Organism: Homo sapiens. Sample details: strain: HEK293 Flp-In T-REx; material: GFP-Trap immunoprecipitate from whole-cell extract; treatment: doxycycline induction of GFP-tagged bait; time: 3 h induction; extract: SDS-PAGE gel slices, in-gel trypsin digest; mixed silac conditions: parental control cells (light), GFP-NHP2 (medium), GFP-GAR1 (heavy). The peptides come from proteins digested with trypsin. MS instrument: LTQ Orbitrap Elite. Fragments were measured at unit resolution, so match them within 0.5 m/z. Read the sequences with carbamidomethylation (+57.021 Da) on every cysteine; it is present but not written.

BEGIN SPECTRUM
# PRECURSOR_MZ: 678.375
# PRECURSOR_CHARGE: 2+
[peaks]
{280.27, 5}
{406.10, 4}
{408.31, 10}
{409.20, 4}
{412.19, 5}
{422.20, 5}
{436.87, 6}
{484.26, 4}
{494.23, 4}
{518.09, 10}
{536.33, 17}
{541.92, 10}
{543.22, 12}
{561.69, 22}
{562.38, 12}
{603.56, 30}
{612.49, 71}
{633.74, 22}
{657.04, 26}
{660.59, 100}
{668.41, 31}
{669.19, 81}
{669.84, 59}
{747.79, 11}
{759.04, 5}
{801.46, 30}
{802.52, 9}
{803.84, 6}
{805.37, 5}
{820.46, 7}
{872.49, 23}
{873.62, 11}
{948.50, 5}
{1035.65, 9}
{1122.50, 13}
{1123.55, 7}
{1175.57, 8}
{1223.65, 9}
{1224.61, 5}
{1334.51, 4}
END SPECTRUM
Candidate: K[Label:2H(4)]TSYAQHQQVR[Label:13C(6)]
Confidence: 99%
Mods: a SILAC label on K1 and a heavy SILAC label on R11
Matched intensity: 53%
Order not fixed by the main ion series: Q6-H7
Labelled peaks: 280.27 -> y2, 408.31 -> y3, 436.87 -> y7(2+), 484.26 -> b4, 536.33 -> y4, 561.69 -> y9(2+), 603.56 -> y10-H2O(2+), 612.49 -> y10(2+), 669.19 -> precursor-H2O(2+), 801.46 -> y6, 802.52 -> y6 iso1, 820.46 -> b7, 872.49 -> y7, 873.62 -> y7 iso1, 948.50 -> b8, 1035.65 -> y8, 1122.50 -> y9, 1123.55 -> y9 iso1, 1175.57 -> b10, 1223.65 -> y10, 1224.61 -> y10 iso1